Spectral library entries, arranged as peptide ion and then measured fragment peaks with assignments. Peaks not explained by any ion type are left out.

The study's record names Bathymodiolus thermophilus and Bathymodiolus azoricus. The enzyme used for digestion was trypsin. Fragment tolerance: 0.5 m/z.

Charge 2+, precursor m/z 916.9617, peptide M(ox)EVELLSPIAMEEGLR
345.33=3 = y3+
376.34=6 = b3+
474.30=3 = y4+
505.19=3 = b4+
603.53=9 = y5+
618.27=10 = b5+
703.33=4 = a6+
713.34=10 = b6-H2O+
714.34=4 = b6-H2O+ 13C
731.36=39 = b6+
732.48=11 = b6+ 13C
734.45=8 = y6+
800.31=12 = b7-H2O+
801.51=8 = b7-H2O+ 13C
805.33=11 = y7+
818.32=26 = b7+
819.36=8 = b7+ 13C
908.01=8 = p-H2O++
1015.57=67 = y9+
1016.66=26 = y9+ 13C
1028.51=4 = b9+
1099.43=5 = b10+
1102.54=100 = y10+
1103.55=48 = y10+ 13C
1215.56=23 = y11+
1216.66=15 = y11+ 13C
1328.58=6 = y12+
1457.71=9 = y13+
1458.65=7 = y13+ 13C
1488.54=3 = b13+
Confidence: 0.99

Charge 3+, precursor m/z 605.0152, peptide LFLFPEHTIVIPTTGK
616.39=2 = y6+
647.09=31 = y12++
715.45=12 = y7+
720.61=44 = y13++
767.98=11 = y14-H2O++
777.09=100 = y14++
Confidence: 0.99

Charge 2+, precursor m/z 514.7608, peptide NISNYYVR
175.16=3 = y1+
200.13=17 = a2+
228.06=14 = b2+
437.45=4 = y3+
506.15=24 = p-H2O++
592.34=3 = b5+
600.29=3 = y4+
714.48=5 = y5+
801.45=100 = y6+
802.35=3 = y6+ 13C
Confidence: 0.99

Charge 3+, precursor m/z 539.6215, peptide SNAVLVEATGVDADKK
202.16=10 = b2+
255.17=2 = b3-H2O+
273.13=7 = b3+
275.33=3 = y2+
344.32=2 = a4+
355.31=10 = b4-NH3+
517.49=7 = y10++
566.99=17 = y11++
623.58=100 = y12++
673.11=62 = y13++
708.64=99 = y14++
765.69=4 = y15++
Confidence: 0.99